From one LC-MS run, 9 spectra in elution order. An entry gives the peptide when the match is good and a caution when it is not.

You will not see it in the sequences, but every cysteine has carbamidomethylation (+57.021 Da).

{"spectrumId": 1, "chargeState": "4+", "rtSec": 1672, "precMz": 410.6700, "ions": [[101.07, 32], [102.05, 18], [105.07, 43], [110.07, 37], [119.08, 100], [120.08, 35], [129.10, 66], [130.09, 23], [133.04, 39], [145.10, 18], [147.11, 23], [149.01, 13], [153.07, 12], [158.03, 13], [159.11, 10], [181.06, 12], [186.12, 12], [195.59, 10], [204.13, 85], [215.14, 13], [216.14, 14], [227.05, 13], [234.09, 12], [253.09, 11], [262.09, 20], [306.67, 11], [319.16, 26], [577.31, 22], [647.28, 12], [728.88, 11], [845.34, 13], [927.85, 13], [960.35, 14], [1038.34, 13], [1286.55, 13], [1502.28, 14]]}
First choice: TCSQDEFRCHDGK
Assignment confidence: 0.90
Calculated mass: 1638.6515 Da | Organism: Homo sapiens | Order not fixed by the main ion series: T1-C2, S3-H10
Matched peaks:
101.07: Imm-Q
102.05: Imm-E
110.07: Imm-H
120.08: Imm-F
129.10: y1-H2O
130.09: y1-NH3
133.04: Imm-C(cam)
147.11: y1
186.12: y2-H2O
204.13: y2
234.09: a2
262.09: b2
319.16: y3

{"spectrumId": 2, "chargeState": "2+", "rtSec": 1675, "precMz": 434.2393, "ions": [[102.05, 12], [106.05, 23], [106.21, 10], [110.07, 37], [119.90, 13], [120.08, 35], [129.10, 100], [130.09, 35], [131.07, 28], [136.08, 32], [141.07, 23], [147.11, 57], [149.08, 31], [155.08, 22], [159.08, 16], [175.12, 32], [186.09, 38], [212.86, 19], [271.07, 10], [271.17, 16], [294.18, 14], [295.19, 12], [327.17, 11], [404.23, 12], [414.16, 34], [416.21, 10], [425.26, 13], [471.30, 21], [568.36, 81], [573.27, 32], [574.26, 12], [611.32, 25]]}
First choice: unknown

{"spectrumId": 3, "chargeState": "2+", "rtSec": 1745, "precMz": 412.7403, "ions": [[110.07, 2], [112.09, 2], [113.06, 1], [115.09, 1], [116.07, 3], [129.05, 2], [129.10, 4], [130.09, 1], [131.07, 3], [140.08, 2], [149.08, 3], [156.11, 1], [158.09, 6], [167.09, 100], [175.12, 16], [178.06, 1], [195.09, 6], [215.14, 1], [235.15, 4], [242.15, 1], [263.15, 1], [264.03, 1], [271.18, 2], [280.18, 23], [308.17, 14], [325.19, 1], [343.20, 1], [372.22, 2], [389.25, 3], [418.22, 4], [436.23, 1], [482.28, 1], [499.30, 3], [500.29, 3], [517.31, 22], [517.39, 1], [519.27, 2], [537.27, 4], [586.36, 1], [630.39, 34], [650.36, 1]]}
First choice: no peptide assigned

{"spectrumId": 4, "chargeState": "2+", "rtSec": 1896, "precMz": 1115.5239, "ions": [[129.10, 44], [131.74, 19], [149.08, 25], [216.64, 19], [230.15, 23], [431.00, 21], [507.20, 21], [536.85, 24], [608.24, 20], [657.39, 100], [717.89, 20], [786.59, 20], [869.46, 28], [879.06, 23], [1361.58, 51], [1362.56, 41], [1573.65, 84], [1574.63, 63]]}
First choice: TKIKADPDGPEAQAEACSGER
Assignment confidence: 0.60
Other candidates: other 0.40
Matched peaks:
230.15: b2
608.24: y5
657.39: b6
869.46: b8
1361.58: y13
1573.65: y15

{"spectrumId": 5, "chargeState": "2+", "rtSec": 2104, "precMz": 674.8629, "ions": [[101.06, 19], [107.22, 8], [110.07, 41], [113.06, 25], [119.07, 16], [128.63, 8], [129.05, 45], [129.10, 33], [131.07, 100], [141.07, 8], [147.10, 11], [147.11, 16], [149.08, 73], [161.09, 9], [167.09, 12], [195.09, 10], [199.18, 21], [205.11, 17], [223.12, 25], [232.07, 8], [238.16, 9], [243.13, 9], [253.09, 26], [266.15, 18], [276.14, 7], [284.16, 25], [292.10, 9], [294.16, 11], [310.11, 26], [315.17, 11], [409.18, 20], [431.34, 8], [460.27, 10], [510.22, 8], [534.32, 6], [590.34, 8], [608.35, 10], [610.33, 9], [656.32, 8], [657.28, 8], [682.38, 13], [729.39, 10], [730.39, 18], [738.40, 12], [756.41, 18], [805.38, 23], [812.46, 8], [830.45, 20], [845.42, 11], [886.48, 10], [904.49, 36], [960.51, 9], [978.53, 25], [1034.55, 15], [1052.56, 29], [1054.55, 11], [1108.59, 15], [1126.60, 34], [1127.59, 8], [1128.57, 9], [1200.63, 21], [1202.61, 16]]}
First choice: no peptide assigned

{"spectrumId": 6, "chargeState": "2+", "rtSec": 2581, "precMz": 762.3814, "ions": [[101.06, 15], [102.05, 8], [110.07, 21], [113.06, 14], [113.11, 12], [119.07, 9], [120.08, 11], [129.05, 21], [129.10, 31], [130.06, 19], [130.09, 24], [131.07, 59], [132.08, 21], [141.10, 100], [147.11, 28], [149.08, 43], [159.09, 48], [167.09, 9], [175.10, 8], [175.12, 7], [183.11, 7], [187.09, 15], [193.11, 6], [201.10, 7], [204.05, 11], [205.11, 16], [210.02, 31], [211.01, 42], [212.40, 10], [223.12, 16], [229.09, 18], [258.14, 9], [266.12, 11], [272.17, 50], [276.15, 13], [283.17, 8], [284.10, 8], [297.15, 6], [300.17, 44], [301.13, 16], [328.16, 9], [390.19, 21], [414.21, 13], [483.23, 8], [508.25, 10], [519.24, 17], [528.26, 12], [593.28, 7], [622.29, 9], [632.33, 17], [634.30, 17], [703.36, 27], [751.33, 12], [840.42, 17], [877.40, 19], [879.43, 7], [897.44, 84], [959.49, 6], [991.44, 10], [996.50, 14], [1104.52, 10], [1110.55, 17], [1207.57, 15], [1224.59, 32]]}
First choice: LWNNVGHALENEK
Assignment confidence: 0.99
Calculated mass: 1522.7528 Da | Organism: Homo sapiens | Order not fixed by the main ion series: L1-W2
Matched peaks:
102.05: Imm-E
110.07: Imm-H
129.10: y1-H2O
130.09: y1-NH3
147.11: y1
159.09: Imm-W
201.10: int NN-CO
229.09: int NN
258.14: y2-H2O
266.12: int GHA
272.17: a2
276.15: y2
300.17: b2
301.13: int WN
328.16: int NNV
390.19: y3
414.21: b3
519.24: y4
528.26: b4
632.33: y5
703.36: y6
840.42: y7
879.43: y8-H2O
897.44: y8
996.50: y9
1110.55: y10
1207.57: y11-NH3
1224.59: y11

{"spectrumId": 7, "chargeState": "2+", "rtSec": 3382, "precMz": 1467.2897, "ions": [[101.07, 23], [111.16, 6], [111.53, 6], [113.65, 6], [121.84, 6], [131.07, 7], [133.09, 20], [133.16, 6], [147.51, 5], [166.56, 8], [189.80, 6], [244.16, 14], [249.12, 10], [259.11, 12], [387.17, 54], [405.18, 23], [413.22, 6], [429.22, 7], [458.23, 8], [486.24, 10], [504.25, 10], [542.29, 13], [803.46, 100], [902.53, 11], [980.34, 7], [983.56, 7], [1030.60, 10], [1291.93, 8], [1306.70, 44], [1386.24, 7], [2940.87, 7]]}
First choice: none found

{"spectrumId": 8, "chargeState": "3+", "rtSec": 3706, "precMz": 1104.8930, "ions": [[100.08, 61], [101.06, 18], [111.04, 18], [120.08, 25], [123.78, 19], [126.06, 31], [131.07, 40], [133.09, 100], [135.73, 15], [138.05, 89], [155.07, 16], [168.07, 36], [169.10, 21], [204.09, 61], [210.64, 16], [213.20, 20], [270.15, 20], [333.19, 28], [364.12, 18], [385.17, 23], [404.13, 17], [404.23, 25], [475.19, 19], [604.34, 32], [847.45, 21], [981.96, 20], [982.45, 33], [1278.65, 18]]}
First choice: no reliable match

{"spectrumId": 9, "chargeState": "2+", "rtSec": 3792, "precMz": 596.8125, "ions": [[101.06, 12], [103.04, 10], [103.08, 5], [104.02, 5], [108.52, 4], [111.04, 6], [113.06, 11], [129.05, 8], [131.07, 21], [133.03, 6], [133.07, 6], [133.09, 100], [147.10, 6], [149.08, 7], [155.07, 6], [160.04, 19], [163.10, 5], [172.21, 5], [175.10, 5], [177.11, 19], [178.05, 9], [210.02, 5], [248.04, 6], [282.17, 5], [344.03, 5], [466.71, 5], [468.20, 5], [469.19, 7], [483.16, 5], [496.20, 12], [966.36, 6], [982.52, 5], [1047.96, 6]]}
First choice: no confident match

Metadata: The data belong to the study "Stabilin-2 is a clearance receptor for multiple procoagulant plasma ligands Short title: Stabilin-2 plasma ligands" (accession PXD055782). organism=Homo sapiens. Sample details: material: cultured cells incubated with human plasma; treatment: human plasma and biotin (TurboID proximity labeling); extract: streptavidin pull-down of biotinylated proteins. The digestion used trypsin. The mass spectrometer used was Q Exactive, with HCD as the fragmentation method.